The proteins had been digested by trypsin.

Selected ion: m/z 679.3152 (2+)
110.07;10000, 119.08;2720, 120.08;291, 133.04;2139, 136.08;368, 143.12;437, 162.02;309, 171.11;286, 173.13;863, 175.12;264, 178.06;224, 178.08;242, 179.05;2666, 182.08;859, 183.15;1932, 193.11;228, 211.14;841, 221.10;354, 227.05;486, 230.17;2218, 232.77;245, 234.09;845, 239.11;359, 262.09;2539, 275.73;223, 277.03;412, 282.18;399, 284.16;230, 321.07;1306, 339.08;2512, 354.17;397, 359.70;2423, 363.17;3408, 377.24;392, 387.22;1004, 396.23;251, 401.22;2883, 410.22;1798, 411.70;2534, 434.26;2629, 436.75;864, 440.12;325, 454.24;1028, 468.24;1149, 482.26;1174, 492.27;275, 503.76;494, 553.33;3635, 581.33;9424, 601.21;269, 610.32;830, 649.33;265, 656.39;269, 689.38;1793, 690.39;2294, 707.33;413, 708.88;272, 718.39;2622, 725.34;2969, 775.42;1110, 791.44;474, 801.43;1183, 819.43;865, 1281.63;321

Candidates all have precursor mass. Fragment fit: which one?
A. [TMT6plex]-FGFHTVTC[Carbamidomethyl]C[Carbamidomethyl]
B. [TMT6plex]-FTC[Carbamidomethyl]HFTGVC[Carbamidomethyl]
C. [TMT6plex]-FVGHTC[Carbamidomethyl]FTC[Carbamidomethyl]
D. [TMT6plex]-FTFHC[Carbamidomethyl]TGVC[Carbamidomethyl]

Answer: A
Matched b and y ions stand at 10 for A, 2 for B, 2 for C and 2 for D.

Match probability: 0.99
Matched peaks:
110.07  immonium H
581.33  b3
553.33  a3
401.22  b5-H2O++
179.05  y1
434.26  b2
718.39  b4
262.09  internal TC[Carbamidomethyl]
339.08  y2
359.70  b4++
690.39  a4
230.17  whole tag
133.04  immonium C(cam)
410.22  b5++
321.07  y2-H2O
801.43  b5-H2O
819.43  b5
234.09  internal TC[Carbamidomethyl]-CO
791.44  a5
377.24  b1
239.11  internal HT
221.10  internal HT-H2O
440.12  y3
120.08  immonium F